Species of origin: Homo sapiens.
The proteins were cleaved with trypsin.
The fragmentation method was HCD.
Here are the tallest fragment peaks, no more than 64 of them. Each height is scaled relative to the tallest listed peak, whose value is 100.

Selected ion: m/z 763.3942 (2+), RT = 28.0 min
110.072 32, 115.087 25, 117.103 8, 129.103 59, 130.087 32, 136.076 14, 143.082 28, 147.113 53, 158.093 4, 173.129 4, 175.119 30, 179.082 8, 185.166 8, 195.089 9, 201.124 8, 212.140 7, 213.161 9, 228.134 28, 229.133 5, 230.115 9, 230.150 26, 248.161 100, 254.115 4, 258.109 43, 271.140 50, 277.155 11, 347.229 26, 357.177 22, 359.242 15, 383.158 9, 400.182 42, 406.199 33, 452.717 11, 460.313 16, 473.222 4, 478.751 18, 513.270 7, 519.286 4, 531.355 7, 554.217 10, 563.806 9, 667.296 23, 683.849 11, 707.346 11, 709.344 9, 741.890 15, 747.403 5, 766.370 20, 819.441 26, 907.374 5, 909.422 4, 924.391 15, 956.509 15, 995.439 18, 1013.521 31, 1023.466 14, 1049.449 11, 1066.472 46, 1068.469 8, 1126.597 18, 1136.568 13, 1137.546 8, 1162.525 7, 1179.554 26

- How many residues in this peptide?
  Length: 14 residues.

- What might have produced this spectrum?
  (+43.01)-VQELGHGC(+57.02)AALVTK
P(correct): 99%
Lower-ranked matches: none close

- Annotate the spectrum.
  110.072  Imm-H
115.087  a1
129.103  y1-H2O
130.087  y1-NH3
143.082  b1
147.113  y1
173.129  int. VT-CO
185.166  int. LV-CO
195.089  int. GH
201.124  int. VT
213.161  int. LV
230.115  int. QE-CO
230.150  y2-H2O
248.161  y2
254.115  b2-NH3
258.109  int. QE
271.140  b2
347.229  y3
383.158  b3-NH3
400.182  b3
460.313  y4
478.751  y9 2+
513.270  b4
531.355  y5
563.806  y11 2+
683.849  y13-NH3 2+
707.346  b6
819.441  y8
907.374  b8-NH3
924.391  b8
995.439  b9
1013.521  y10
1049.449  b10-NH3
1066.472  b10
1126.597  y11
1162.525  b11-NH3
1179.554  b11